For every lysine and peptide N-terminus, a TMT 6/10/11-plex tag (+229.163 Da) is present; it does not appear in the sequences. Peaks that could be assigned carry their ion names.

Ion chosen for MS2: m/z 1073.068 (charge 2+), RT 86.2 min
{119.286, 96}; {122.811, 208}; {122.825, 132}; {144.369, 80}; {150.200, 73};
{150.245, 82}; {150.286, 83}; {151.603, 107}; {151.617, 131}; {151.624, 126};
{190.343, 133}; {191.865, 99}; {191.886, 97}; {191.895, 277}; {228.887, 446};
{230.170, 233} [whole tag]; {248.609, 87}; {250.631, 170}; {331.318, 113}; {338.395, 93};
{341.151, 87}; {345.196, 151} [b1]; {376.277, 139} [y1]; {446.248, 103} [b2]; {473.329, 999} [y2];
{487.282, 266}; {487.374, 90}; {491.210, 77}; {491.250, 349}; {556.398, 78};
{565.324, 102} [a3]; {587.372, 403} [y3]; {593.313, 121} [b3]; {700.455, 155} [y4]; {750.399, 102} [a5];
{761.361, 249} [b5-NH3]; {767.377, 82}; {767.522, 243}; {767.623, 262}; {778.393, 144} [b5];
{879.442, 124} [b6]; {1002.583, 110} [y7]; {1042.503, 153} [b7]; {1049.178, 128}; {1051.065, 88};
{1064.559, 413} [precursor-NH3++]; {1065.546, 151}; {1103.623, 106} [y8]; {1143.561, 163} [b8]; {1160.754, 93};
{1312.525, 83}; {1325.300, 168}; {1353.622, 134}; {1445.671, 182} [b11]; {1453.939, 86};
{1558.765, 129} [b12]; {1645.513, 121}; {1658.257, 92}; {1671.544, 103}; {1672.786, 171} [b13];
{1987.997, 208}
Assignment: DTFGQTYTSSQINPK (prob. 99%)
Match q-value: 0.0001 | Order taken from the database: G4-Q5, S9-Q11

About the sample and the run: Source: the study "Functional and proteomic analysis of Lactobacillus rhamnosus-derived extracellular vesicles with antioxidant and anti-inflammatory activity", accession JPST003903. The material is from Lacticaseibacillus rhamnosus. Experimental condition: strain: BS-Pro-8 (KCTC 15876BP); material: bacterial vesicles (extracellular vesicles and cell-derived vesicles, pooled); method: TMT 6-plex, nano-LC C18, Orbitrap Exploris 480; tmt channels: extracellular vesicles and cell-derived vesicles. Proteins were cut into peptides with trypsin. Fragment ions were generated by HCD.